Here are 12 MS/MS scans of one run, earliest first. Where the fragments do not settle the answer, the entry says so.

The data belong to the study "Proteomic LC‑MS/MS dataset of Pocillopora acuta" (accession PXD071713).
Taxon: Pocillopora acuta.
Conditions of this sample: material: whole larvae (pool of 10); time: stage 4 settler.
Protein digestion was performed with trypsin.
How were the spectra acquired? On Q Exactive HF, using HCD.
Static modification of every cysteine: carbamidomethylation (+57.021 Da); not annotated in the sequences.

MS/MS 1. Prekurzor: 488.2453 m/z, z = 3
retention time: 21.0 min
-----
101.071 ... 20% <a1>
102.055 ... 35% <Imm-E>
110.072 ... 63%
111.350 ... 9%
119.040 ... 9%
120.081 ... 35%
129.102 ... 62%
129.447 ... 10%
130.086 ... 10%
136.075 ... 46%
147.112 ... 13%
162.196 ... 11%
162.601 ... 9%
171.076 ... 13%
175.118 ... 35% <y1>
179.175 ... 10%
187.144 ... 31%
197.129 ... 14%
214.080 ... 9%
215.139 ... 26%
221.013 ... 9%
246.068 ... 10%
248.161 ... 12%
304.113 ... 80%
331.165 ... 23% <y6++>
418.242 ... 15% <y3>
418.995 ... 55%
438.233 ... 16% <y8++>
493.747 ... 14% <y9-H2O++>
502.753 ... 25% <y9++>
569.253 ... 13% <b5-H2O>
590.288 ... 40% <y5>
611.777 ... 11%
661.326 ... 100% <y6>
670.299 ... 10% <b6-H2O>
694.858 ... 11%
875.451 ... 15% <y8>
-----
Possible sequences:
1) QSELETIAGDKDR with an M+1 precursor, very strong
Intensity explained: 39%
Backbone bonds with an ion: 6 of 12
From protein: VWFA domain-containing protein (PMEA_00009234, A0AAU9WQ06)
Location: 172-184
Order not fixed by the main ion series: Q1-L4, T6-I7, G9-D10, K11-D12

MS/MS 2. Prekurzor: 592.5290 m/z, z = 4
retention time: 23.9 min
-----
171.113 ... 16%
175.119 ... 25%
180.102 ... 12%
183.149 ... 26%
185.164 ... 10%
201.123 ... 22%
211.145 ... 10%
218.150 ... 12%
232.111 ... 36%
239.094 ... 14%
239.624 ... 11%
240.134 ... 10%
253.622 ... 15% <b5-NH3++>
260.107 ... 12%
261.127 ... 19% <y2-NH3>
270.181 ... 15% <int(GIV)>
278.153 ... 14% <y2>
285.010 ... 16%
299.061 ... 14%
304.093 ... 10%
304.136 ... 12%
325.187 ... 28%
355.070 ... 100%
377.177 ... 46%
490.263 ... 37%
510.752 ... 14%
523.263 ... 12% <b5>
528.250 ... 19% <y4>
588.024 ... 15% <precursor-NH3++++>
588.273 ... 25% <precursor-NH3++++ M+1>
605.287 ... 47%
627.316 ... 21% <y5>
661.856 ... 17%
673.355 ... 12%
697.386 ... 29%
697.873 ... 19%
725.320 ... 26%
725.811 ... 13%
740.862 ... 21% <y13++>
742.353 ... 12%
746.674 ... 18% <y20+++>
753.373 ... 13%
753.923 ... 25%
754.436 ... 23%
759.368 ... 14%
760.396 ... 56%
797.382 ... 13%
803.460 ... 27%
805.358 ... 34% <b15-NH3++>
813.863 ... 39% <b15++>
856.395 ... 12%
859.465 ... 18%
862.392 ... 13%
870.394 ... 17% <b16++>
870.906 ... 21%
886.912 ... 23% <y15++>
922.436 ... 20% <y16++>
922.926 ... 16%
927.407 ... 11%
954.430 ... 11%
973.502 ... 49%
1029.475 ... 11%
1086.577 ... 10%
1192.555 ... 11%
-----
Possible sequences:
1) KGEAHAYEGPRDEEGIVSYMK with an M+1 precursor, strong
Intensity explained: 24%
Backbone bonds with an ion: 8 of 20
Order not fixed by the main ion series: G2-H5, Y7-E8, G9-G15, S18-Y19, M20-K21

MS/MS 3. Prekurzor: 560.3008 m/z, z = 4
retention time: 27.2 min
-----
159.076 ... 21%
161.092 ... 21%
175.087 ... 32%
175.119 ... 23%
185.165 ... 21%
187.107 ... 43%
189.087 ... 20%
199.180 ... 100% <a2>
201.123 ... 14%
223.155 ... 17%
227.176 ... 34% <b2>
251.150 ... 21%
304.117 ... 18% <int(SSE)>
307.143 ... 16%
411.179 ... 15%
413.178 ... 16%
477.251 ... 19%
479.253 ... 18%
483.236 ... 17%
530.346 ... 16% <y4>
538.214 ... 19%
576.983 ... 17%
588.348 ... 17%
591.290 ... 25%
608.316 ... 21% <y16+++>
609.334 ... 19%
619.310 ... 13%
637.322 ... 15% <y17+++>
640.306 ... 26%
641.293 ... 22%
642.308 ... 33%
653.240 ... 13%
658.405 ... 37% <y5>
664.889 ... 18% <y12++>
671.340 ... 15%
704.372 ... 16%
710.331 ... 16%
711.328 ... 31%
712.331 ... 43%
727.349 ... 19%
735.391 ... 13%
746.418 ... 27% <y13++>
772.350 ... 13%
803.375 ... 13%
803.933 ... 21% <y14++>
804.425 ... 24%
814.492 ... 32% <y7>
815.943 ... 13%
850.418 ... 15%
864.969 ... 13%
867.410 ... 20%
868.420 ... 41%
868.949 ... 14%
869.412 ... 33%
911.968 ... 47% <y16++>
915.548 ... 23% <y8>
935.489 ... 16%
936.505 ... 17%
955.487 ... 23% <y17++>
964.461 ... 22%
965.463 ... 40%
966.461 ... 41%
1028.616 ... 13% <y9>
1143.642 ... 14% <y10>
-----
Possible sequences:
1) LLTSSEDYGKDLTGVQNLRK with an M+1 precursor, very strong
Intensity explained: 31%
Backbone bonds with an ion: 12 of 19
Order not fixed by the main ion series: S5-E6, G9-K10, G14-V15, N17-K20

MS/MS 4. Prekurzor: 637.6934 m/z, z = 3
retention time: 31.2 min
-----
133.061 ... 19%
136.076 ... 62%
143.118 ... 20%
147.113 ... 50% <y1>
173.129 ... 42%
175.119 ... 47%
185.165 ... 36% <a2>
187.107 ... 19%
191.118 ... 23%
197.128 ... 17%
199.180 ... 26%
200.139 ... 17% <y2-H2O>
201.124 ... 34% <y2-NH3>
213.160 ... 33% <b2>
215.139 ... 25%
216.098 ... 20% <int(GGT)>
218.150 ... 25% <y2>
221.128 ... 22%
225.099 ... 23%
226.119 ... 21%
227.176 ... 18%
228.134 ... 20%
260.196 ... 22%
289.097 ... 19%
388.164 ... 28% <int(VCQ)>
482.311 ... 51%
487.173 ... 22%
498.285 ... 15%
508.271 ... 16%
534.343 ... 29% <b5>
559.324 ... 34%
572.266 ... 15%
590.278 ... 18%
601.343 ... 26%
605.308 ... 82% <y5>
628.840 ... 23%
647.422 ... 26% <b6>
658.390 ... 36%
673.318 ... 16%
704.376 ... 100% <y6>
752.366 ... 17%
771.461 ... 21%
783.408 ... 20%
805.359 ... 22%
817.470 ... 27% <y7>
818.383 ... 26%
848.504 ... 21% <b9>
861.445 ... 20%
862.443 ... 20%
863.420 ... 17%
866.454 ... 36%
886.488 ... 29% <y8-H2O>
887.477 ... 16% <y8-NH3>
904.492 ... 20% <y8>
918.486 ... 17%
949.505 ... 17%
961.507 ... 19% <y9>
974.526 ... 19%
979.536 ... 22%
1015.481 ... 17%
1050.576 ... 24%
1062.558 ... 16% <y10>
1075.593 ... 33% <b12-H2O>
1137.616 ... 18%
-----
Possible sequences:
1) VLIHAISGGTGSLVCQVAK with an M+1 precursor, very strong
Intensity explained: 39%
Backbone bonds with an ion: 11 of 18
Order not fixed by the main ion series: V1-L2, I3-A5, S7-G9, C15-V17

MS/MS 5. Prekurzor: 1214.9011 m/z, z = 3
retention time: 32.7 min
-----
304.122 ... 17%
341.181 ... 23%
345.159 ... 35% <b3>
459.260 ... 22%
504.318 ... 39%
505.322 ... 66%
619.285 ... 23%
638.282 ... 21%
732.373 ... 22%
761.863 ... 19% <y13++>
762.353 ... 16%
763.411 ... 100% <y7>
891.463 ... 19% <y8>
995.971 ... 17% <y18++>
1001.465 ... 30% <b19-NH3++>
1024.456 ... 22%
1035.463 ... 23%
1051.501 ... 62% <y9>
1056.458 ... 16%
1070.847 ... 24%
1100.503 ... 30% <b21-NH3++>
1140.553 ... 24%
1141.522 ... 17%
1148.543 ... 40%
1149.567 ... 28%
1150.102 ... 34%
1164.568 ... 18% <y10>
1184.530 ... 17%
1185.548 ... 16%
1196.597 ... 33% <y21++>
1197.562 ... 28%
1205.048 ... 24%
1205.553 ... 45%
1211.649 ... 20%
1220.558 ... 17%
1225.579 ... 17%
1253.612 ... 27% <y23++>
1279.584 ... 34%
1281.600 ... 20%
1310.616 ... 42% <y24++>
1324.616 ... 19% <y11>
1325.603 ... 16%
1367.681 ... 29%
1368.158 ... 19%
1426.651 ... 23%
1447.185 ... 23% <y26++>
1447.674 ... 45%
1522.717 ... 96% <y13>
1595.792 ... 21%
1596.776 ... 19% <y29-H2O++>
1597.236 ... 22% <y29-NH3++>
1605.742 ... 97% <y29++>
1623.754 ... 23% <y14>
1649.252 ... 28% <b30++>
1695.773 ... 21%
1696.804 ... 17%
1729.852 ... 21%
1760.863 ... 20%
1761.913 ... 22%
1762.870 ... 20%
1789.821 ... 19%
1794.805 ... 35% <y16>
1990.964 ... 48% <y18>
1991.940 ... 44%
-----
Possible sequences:
1) AICSPGYCLNGGICKPVGNTPTCICQPGYTGLR with an M+1 precursor, very strong
Intensity explained: 45%
Backbone bonds with an ion: 16 of 32
Order not fixed by the main ion series: A1-C3, P5-Y7, C8-L9, I13-K15, P16-V17, G18-N19, P21-T22, P27-T30, G31-R33

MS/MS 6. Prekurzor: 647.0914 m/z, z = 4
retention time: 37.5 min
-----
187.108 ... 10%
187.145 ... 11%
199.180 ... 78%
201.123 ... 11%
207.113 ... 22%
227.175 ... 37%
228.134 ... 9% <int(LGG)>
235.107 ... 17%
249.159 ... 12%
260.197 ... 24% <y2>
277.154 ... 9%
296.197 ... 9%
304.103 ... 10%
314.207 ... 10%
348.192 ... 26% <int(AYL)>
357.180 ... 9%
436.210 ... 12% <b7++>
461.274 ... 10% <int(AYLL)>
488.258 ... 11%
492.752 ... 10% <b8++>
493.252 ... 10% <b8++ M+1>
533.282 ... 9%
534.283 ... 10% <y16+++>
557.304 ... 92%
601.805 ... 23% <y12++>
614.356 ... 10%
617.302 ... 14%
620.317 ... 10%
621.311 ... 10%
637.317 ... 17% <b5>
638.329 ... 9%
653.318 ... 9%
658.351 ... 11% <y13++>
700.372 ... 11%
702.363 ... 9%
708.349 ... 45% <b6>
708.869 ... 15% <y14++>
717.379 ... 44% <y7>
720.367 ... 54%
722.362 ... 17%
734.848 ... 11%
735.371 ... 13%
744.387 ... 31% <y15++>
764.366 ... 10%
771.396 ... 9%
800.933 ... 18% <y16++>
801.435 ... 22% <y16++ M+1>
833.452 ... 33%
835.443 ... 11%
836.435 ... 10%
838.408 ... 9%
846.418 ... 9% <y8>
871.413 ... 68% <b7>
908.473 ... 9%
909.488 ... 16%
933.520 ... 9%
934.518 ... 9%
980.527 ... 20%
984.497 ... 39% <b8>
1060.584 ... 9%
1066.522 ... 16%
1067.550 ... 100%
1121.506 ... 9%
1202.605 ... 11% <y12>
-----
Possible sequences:
1) M[Oxidation]RYVAAYLLATLGGNKEPSASDIK with an M+1 precursor, very strong
Intensity explained: 36%
Backbone bonds with an ion: 11 of 23
From protein: Large ribosomal subunit protein P2 (pdam_00016913, A0A3M6UKY9)
Location: 1-24
Order not fixed by the main ion series: M1-A5, G13-K16, P18-D22, I23-K24

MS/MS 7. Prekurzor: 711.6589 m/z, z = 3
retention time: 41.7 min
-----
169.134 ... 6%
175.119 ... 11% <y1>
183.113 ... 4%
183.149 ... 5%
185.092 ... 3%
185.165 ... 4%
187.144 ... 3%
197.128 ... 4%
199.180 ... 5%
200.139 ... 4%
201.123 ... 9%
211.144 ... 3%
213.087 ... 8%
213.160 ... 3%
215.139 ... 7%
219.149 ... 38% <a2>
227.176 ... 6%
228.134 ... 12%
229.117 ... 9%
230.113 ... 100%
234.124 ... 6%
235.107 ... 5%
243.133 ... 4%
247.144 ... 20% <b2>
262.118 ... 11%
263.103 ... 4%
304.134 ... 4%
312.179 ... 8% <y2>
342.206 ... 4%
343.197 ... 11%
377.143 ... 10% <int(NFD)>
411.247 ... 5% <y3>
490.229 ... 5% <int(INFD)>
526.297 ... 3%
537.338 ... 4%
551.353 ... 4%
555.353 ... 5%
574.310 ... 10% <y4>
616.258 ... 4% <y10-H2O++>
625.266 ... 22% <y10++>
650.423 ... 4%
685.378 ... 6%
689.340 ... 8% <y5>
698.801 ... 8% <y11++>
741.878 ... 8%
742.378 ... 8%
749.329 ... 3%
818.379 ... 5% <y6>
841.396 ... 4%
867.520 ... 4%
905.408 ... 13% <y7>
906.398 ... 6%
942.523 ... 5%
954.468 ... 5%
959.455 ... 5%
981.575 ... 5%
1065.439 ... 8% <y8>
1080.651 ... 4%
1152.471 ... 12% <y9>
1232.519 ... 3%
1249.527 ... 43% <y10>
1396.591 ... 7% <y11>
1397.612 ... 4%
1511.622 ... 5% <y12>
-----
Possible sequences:
1) FVINFDFPSCSEDYVHR with an M+1 precursor, very strong
Intensity explained: 42%
Backbone bonds with an ion: 13 of 16
From protein: RNA helicase (PMEA_00017962, A0AAU9X4W2)
Location: 418-434
Order not fixed by the main ion series: F1-V2, I3-F5

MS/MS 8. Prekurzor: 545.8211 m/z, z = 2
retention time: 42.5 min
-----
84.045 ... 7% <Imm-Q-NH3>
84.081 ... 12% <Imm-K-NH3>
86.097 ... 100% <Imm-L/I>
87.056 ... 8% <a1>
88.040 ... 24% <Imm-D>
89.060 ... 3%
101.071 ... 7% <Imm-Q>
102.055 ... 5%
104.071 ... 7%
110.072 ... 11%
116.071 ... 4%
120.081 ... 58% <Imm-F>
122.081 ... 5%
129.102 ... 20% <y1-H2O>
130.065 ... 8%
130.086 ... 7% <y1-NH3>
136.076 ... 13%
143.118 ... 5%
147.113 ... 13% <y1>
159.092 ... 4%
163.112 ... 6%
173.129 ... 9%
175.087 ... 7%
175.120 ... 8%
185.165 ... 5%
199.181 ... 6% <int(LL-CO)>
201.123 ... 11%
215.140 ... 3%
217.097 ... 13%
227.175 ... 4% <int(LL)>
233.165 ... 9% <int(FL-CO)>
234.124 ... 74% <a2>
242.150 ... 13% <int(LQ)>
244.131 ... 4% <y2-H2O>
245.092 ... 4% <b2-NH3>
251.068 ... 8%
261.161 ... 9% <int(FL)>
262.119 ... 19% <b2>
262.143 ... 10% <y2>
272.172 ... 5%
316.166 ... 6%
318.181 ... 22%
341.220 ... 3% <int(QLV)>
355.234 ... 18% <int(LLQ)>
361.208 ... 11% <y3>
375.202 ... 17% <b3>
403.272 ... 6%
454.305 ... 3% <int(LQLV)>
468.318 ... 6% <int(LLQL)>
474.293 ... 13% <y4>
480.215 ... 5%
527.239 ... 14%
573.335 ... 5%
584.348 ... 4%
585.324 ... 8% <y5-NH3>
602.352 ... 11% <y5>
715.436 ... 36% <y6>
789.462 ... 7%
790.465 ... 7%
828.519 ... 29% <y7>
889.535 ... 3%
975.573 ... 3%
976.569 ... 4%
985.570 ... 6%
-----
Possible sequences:
1) NFLLQLVDK with an M+1 precursor, very strong
Intensity explained: 71%
Backbone bonds with an ion: 7 of 8
From protein: VWFA domain-containing protein (pdam_00008052, A0A3M6TE67)
Location: 232-240
Order not fixed by the main ion series: N1-F2

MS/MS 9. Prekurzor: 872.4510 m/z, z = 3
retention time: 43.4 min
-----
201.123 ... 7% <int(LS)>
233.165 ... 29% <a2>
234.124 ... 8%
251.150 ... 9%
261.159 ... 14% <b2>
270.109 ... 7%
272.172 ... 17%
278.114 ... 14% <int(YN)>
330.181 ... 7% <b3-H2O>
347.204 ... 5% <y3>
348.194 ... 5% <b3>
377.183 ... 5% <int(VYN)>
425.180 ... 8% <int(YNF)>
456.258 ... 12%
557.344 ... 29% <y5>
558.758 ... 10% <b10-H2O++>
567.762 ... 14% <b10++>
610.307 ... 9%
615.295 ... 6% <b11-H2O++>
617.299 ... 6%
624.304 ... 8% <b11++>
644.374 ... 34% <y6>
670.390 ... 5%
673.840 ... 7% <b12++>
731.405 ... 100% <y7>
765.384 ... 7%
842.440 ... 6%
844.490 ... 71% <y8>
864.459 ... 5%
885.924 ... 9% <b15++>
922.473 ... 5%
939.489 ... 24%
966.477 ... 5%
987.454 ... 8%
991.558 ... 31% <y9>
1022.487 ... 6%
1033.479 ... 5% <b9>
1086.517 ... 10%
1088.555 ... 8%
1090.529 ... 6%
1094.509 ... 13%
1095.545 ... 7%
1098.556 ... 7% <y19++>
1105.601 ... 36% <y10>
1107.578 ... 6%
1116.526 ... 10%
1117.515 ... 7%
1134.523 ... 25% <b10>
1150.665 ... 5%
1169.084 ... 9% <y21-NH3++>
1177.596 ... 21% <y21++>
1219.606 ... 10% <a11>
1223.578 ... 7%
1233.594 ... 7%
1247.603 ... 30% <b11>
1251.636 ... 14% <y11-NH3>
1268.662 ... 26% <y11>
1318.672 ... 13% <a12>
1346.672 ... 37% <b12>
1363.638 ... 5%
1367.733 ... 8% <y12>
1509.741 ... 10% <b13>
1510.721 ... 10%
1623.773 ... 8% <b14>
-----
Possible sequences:
1) IFSANNDRDTIVYNFLSSPITAR with an M+1 precursor, very strong
Intensity explained: 74%
Backbone bonds with an ion: 14 of 22
From protein: F5/8 type C domain-containing protein (PMEA_00023376, A0AAU9XHX9)
Location: 406-428
Order not fixed by the main ion series: I1-F2, N5-D9, P19-I20, T21-R23

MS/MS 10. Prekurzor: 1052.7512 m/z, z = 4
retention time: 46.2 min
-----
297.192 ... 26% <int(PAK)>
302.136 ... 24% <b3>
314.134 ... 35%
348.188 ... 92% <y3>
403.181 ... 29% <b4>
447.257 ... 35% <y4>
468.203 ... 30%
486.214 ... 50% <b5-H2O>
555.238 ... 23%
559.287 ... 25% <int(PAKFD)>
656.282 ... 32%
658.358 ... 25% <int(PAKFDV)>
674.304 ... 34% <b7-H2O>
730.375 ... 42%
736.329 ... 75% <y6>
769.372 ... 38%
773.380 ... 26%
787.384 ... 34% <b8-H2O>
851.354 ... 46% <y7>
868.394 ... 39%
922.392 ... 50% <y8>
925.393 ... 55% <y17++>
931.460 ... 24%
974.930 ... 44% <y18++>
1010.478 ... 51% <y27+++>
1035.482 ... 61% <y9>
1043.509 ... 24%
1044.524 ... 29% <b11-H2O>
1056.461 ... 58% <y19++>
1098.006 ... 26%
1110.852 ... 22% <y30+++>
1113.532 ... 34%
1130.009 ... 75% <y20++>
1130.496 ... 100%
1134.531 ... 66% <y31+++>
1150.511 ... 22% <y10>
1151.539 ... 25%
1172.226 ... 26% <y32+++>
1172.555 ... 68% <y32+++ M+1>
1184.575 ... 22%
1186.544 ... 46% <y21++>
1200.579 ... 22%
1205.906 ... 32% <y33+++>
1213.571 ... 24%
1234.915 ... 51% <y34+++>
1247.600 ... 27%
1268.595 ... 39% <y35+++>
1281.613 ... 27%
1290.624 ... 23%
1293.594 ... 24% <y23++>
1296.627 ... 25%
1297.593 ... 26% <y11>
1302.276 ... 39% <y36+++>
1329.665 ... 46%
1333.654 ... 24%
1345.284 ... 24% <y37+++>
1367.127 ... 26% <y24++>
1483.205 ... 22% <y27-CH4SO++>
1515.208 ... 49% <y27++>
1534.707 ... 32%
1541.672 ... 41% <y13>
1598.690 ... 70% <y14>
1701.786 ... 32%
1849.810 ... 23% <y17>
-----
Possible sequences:
1) ATETTSTIASVDPAKFDVIFYVGGHGPM[Oxidation]FDLADCEVSNK with an M+2 precursor, strong
2) ATETTSTIASVDPAKFDVIFYVGGHGP[Oxidation]MFDLADCEVSNK with an M+2 precursor, very weak
The doubt is over which residue is modified.
Intensity explained: 67%
Backbone bonds with an ion: 26 of 38
From protein: DJ-1/PfpI domain-containing protein (PMEA_00004279, A0AAU9WCP5)
Location: 109-147
Order not fixed by the main ion series: A1-T2, S10-D12, P13-K15, D17-V18, G23-H25, P27-M28, C34-E35, S37-K39

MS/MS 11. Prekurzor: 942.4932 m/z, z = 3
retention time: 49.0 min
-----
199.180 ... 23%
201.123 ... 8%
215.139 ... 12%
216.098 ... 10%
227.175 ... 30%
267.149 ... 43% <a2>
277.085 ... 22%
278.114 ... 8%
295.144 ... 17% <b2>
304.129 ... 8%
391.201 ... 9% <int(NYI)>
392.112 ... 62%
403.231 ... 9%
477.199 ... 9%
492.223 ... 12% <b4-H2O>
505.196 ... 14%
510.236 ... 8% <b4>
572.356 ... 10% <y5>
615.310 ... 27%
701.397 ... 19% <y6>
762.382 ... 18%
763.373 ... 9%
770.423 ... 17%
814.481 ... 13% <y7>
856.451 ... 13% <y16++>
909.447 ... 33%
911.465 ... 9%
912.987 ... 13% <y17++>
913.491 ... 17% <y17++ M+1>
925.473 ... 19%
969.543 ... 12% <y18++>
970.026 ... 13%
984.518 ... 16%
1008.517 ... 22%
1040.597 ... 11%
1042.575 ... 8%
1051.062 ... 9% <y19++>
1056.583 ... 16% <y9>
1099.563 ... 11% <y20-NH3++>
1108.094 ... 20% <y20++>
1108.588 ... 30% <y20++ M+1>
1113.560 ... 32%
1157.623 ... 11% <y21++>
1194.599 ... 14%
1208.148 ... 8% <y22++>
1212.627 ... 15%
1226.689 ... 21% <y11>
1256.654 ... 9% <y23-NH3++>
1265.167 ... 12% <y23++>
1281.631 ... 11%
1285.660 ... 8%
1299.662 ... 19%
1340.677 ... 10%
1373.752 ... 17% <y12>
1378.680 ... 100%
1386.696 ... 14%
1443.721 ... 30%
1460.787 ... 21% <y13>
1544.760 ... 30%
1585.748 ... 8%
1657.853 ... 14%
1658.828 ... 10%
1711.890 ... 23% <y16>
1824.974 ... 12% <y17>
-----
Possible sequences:
1) FFNTVNYIIGGHSFGLNQIENGILR with an M+2 precursor, very strong
Intensity explained: 36%
Backbone bonds with an ion: 15 of 24
Order not fixed by the main ion series: G10-H12, G15-L16, N17-Q18, N21-R25

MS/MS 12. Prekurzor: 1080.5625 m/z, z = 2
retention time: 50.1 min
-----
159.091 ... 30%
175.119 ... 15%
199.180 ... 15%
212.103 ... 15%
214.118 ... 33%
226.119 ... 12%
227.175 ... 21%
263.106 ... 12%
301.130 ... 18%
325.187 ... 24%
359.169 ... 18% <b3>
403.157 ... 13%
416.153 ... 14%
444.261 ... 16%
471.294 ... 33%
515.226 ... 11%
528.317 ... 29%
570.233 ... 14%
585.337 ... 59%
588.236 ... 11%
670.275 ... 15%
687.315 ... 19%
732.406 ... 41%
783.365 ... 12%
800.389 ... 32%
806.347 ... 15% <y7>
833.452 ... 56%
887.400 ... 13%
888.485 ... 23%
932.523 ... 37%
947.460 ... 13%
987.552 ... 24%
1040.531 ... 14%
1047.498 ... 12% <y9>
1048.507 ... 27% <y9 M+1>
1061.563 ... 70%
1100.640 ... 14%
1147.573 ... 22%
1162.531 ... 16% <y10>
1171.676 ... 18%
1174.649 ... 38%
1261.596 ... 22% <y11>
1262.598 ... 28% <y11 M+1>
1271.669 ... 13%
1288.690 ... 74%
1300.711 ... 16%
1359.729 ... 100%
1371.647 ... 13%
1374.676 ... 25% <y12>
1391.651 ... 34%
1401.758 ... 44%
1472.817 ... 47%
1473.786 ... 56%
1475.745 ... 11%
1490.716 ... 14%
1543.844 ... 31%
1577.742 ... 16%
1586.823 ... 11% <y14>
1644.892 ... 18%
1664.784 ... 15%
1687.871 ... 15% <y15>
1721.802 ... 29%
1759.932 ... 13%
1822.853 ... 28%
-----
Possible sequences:
1) FPNITIVIVDLQGETNEEK with an M+1 precursor, moderate